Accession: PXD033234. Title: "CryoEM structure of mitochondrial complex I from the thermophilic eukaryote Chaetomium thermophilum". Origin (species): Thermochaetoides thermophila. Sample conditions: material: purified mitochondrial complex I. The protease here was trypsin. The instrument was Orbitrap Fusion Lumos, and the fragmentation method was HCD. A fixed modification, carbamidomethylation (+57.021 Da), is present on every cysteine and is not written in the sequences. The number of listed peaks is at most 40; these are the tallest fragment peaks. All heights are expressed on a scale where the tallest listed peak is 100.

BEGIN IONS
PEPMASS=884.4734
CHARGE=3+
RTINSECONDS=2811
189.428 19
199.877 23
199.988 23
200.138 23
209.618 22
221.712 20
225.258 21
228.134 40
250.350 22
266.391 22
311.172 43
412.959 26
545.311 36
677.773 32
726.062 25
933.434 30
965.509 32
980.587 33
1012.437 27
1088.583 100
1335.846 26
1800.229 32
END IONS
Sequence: NLTFPPGTMIGPSNPFPKPLPPGFK, probability 0.60; anything else, probability 0.40
Measured neutral mass: 2650.398 Da
Ions assigned: 200.138 [a2]; 228.134 [b2]; 311.172 [b3-18]; 545.311 [y5]; 980.587 [y9]; 1088.583 [y21^2]